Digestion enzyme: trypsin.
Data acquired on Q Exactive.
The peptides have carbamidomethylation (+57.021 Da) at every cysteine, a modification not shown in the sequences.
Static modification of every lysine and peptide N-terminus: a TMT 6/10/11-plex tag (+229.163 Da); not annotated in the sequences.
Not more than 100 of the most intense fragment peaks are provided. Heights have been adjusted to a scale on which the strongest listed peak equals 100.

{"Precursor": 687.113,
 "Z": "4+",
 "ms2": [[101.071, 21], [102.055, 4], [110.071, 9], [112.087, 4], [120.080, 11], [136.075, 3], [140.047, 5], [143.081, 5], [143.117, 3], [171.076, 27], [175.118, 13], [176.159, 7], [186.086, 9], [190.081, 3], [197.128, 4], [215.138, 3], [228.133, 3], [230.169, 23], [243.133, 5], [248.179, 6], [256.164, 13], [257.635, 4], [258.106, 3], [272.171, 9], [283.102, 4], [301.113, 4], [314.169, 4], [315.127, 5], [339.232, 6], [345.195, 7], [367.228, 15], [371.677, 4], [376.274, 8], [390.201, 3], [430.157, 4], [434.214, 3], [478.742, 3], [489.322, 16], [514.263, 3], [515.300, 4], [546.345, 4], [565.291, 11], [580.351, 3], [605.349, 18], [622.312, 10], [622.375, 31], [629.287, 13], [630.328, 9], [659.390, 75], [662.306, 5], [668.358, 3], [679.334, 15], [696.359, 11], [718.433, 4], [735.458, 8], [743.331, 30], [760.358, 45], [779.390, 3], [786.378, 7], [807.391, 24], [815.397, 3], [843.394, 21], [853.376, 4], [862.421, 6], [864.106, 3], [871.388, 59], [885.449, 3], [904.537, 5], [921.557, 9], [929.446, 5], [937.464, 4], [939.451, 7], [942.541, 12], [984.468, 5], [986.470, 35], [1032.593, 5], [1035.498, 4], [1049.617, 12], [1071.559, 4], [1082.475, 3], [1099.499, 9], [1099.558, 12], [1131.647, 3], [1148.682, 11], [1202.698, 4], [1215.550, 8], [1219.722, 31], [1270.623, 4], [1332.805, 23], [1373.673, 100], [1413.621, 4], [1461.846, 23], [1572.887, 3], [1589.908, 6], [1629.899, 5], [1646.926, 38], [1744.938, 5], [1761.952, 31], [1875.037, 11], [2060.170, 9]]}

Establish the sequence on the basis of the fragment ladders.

Precursor m/z 687.113, charge 4+, neutral mass 2744.423 Da.

y ladder from the C-terminus, baseline water + proton = 19.018:
y1 175.118: +156.100 = R
y2 272.171: +97.053 = P
y? 622.375: +350.204 = a gap, not read here
y? 735.458: +113.083 = L/I
y? 921.557: +186.099 = tentatively W, or S + V, order unknown
y? 1049.617: +128.060 = Q
y? 1148.682: +99.065 = V
y? 1219.722: +71.040 = A
y? 1332.805: +113.083 = L/I
y? 1461.846: +129.041 = E
y? 1589.908: +128.062 = Q
y? 1646.926: +57.018 = G
y? 1761.952: +115.026 = D
y? 1875.037: +113.085 = L/I
Delta mass, final y ion to intact peptide (MH+): 870.39 = a gap, not read here

b ladder from the N-terminus, baseline proton = 1.007:
b1 367.228: +366.221 = H with the terminal +229.16
b2 514.263: +147.035 = M(+15.99)
b3 629.287: +115.024 = D
b? 743.331: +114.044 = maybe N, or G + G
b? 871.388: +128.057 = Q
b? 984.468: +113.080 = L/I
b? 1099.499: +115.031 = D
b? 1413.621: +314.122 = tentatively Q + W, order unknown

Putting the steps together: HM(+15.99)D{114.044}QLDGQELAVQ{186.099}L{350.204}PR. This is not a full sequence. I and L are not distinguished.

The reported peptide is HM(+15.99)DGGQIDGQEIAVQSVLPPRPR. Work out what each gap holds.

114.044 = GG (calculated 114.043)
186.099 = SV (calculated 186.100)
350.204 = PPR (calculated 350.207)
Peptide mass: 2744.423 Da (calculated).

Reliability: secure
Peak labels:
m/z 101.071: immonium Q
m/z 102.055: immonium E
m/z 110.071: immonium H
m/z 112.087: immonium R-NH3
m/z 175.118: y1
m/z 186.086: int. GQ
m/z 215.138: int. EI-CO
m/z 228.133: int. VQ
m/z 230.169: intact tag
m/z 243.133: int. EI
m/z 257.635: b2++
m/z 258.106: int. QE
m/z 272.171: y2
m/z 301.113: int. DGQ
m/z 314.169: int. EIA
m/z 315.127: int. GQE
m/z 339.232: a1
m/z 367.228: b1
m/z 430.157: int. DGQE
m/z 514.263: b2
m/z 565.291: b3-CH4SO
m/z 605.349: y5-NH3
m/z 622.312: b4-CH4SO
m/z 622.375: y5
m/z 629.287: b3
m/z 679.334: b5-CH4SO
m/z 718.433: y6-NH3
m/z 735.458: y6
m/z 743.331: b5
m/z 807.391: b6-CH4SO
m/z 843.394: a6
m/z 853.376: b6-H2O
m/z 871.388: b6
m/z 904.537: y8-NH3
m/z 921.557: y8
m/z 984.468: b7
m/z 1032.593: y9-NH3
m/z 1035.498: b8-CH4SO
m/z 1049.617: y9
m/z 1082.475: b8-NH3
m/z 1099.499: b8
m/z 1131.647: y10-NH3
m/z 1148.682: y10
m/z 1202.698: y11-NH3
m/z 1219.722: y11
m/z 1332.805: y12
m/z 1413.621: b11
m/z 1461.846: y13
m/z 1572.887: y14-NH3
m/z 1589.908: y14
m/z 1629.899: y15-NH3
m/z 1646.926: y15
m/z 1744.938: y16-NH3
m/z 1761.952: y16
m/z 1875.037: y17